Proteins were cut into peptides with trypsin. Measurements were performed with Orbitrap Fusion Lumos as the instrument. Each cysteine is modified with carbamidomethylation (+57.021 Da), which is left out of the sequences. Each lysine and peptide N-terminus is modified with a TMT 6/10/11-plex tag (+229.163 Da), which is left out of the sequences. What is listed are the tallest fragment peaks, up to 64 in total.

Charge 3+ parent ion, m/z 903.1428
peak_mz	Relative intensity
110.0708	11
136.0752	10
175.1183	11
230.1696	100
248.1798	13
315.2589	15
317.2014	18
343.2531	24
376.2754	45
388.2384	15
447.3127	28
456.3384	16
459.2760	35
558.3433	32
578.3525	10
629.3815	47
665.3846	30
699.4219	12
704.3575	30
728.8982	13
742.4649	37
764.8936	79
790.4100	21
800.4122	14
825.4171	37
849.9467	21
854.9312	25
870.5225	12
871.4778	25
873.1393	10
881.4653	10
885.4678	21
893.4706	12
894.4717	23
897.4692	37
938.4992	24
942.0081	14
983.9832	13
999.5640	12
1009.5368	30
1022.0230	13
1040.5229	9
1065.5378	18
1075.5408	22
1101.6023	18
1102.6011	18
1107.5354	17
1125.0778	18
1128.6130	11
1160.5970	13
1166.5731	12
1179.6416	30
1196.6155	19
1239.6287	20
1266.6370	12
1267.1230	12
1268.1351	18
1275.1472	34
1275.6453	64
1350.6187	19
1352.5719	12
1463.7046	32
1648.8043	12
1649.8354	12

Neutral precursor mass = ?
First m/z − 1.00728, then × 3: 2706.407 Da.

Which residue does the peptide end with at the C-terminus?
Lysine (K)

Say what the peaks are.
ion	m/z
y1	376.2754
y2	447.3127
y3	578.3525
y4	665.3846
y5	825.4171
y6	938.4992
y7	1009.5368
y9	1179.6416
y12++	790.4100
y13++	854.9312
y17++	1075.5408
y18++	1125.0778
y19++	1160.5970
b1	317.2014
b2	388.2384
b3	459.2760
b4	558.3433
b5	629.3815
b6	742.4649
b7	870.5225
b8	999.5640
b9	1128.6130
b12++	764.8936
b13++	800.4122
b14++	849.9467
b15++	885.4678
b16++	942.0081
b17++	1022.0230
b18++	1065.5378
b20++	1166.5731
precursor-NH3+++	897.4692
intact tag	230.1696

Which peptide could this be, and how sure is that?
* SAAVALQEEREDAVALCSMAK, 0.99

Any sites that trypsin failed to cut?
The enzyme failed to cut after R10, giving a count of 1.

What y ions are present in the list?
y1, y2, y3, y4, y5, y6, y7, y9, y12, y13, y17, y18 and y19.